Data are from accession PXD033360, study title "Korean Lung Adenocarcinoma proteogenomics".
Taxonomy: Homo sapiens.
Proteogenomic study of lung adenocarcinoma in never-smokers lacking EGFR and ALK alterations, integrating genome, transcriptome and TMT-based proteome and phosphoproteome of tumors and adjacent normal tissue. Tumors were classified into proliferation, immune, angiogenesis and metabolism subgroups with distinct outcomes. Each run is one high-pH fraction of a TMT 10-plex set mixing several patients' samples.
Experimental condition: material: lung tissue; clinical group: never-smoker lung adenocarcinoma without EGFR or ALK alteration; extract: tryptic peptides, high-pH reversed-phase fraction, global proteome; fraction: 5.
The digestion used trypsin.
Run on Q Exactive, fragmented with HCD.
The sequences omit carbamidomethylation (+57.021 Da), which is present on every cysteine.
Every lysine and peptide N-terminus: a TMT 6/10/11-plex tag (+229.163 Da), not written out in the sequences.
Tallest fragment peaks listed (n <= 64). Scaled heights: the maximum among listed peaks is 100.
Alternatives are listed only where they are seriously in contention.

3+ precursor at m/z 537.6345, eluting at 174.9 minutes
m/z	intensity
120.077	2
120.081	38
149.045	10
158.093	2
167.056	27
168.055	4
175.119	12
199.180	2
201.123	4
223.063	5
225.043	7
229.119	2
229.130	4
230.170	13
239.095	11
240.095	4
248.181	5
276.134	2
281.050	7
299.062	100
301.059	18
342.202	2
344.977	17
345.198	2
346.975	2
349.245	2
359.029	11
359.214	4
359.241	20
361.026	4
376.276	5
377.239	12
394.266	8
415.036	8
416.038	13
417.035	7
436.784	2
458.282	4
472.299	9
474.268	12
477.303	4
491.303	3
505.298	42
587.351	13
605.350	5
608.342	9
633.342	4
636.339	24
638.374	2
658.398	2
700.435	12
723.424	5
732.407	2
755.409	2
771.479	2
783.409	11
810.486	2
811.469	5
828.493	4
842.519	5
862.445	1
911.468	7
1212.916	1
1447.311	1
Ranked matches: {"FQMFQLIDIAR": 0.99}
Modifications: only the fixed ones | Elemental formula: C72[13C]4H120N17[15N]O18S | Cleavages seen: 9 of 10
Explained peaks: {"y1": 175.12, "y3": 359.24, "y4": 474.27, "y5": 587.35, "y6": 700.44, "y7": 828.49, "b1": 377.24, "b2": 505.30, "b3": 636.34, "b4": 783.41, "b5": 911.47, "y1-NH3": 158.09, "y2-NH3": 229.13, "y7-H2O": 810.49, "y7-NH3": 811.47, "a1": 349.25, "a2": 477.30, "a3": 608.34, "a4": 755.41, "ID-CO internal": 201.12, "ID internal": 229.12, "FQ internal": 276.13, "LID internal": 342.20, "imm F": 120.08, "cleaved tag": 230.17}